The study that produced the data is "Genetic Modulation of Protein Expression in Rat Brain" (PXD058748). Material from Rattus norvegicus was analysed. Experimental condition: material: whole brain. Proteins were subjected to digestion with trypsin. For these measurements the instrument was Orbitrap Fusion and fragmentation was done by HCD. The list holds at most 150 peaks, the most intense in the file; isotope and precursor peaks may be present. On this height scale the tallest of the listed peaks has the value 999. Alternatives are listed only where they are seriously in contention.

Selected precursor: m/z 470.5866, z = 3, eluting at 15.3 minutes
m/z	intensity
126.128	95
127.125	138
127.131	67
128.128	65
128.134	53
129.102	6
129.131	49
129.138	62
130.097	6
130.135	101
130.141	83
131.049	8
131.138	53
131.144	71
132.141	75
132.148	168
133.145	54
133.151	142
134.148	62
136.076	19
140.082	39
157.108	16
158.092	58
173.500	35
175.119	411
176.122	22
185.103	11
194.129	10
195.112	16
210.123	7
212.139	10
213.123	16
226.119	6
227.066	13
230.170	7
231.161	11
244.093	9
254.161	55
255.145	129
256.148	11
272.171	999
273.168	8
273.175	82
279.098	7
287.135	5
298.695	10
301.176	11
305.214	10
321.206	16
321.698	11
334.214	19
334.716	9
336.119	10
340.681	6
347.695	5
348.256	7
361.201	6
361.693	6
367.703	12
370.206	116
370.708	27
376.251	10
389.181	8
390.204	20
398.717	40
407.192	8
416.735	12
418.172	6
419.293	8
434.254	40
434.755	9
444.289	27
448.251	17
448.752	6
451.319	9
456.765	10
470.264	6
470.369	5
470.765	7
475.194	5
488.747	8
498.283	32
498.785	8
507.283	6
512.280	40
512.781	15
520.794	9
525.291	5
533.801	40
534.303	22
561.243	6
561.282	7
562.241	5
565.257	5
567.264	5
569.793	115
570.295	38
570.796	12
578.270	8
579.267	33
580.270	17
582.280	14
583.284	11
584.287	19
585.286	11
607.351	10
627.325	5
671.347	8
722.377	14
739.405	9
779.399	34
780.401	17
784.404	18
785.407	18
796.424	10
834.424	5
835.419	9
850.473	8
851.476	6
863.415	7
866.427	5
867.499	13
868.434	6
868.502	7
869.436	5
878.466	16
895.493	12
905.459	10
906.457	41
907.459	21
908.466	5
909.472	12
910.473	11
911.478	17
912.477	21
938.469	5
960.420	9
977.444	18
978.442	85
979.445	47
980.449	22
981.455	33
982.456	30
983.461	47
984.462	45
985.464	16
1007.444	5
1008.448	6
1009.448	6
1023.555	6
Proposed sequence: (+304.21)-RYDGVQDPR [near certain, 99%]
Modified residues: a TMTpro tag on the N-terminus
Formula: C54[13C]7H97N17[15N]2O19
Precursor error: -0.3 ppm
Matched intensity: 74%
Observed mass: 1408.738 Da
Stretches of unproven order: Y2-D3
What each peak is:
126.13 → reporter ion
127.13 → reporter ion
127.13 → reporter ion
128.13 → reporter ion
128.13 → reporter ion
129.13 → reporter ion
129.14 → reporter ion
130.14 → reporter ion
130.14 → reporter ion
131.14 → reporter ion
131.14 → reporter ion
132.14 → reporter ion
132.15 → reporter ion
133.15 → reporter ion
133.15 → reporter ion
134.15 → reporter ion
136.08 → Imm-Y
157.11 → y1-18
158.09 → y1-17
175.12 → y1
176.12 → y1 13C
231.16 → b1^2
244.09 → int(QD)
254.16 → y2-18
255.15 → y2-17
256.15 → y2-17 13C
272.17 → y2
273.18 → y2 13C
279.10 → int(YD)
305.21 → whole tag
336.12 → int(YDG)
361.20 → b3-18^2
361.69 → b3-17^2
370.21 → b3^2
370.71 → b3^2 13C
390.20 → b4-17^2
398.72 → b4^2
448.25 → b5^2
448.75 → b5^2 13C
512.28 → b6^2
512.78 → b6^2 13C
561.28 → b7-17^2
569.79 → b7^2
570.30 → b7^2 13C
570.80 → b7^2 13C2
607.35 → b2-17
671.35 → y6
722.38 → b3-17
739.41 → b3
779.40 → b4-17
780.40 → b4-17 13C
796.42 → b4
867.50 → a5
868.50 → a5 13C
878.47 → b5-17
895.49 → b5
1023.56 → b6